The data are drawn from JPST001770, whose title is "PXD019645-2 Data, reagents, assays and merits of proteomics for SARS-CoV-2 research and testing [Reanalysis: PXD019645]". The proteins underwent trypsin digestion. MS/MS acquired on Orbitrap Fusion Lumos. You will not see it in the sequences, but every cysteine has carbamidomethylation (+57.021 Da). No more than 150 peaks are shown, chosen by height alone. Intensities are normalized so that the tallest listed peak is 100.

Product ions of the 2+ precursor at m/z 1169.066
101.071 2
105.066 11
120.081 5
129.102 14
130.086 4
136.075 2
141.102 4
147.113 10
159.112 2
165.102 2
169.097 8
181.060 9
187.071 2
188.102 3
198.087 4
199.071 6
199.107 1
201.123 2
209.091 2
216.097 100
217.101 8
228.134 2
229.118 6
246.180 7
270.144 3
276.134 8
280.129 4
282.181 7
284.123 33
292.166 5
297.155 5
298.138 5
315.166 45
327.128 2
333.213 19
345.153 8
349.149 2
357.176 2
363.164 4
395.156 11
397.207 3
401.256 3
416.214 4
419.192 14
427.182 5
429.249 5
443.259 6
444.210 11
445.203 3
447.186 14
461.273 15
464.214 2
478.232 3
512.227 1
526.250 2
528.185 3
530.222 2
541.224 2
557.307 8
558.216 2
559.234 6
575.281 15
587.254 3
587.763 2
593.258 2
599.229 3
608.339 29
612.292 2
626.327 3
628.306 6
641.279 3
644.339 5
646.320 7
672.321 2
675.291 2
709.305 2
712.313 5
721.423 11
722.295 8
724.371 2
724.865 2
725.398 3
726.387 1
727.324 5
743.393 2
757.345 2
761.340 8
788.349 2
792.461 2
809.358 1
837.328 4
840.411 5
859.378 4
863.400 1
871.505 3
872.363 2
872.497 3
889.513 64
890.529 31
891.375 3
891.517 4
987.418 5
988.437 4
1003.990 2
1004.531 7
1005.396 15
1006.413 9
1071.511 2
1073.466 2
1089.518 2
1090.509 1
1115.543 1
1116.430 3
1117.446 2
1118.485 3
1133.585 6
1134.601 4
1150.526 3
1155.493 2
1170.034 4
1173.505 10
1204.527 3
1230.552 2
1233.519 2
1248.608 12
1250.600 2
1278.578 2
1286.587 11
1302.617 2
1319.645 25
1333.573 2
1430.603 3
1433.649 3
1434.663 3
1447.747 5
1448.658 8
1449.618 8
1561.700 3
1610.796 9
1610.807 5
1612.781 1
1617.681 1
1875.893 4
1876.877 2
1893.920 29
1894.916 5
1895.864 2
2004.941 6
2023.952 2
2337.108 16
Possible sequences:
1. SQVEPADYKADEDPALFQSVK 99%
Calculated monoisotopic mass: 2336.1172 Da; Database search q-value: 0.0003; Neutral mass: 2336.117 Da
Fragment assignments:
147.113: y1
246.180: y2
333.213: y3
461.273: y4
608.339: y5
721.423: y6
792.461: y7
889.513: y8
1004.531: y9
1133.585: y10
1248.608: y11
1319.645: y12
1447.747: y13
724.371: y13^2+
1610.807: y14
1893.920: y17
216.097: b2
315.166: b3
444.210: b4
612.292: b6
727.324: b7
1089.518: b10
129.102: y1-18
130.086: y1-17
443.259: y4-18
871.505: y8-18
1302.617: y12-17
1875.893: y17-18
198.087: b2-18
199.071: b2-17
297.155: b3-18
298.138: b3-17
427.182: b4-17
1071.511: b10-18
1430.603: b13-18
188.102: a2
416.214: a4
2337.108: parent
141.102: int PA-28
169.097: int PA
187.071: int AD
201.123: int VE-28
228.134: int QV
229.118: int VE
276.134: int FQ
282.181: int PAL
284.123: int PAD
292.166: int YK
345.153: int FQS-18
357.176: int QVE
363.164: int FQS
397.207: int VEPA
429.249: int PALF
447.186: int PADY
478.232: int ADYK
557.307: int PALFQ
575.281: int PADYK
644.339: int PALFQS
646.320: int PADYKA
101.071: Q immonium
120.081: F immonium
136.075: Y immonium
217.101: b2 13C
1894.916: y17 13C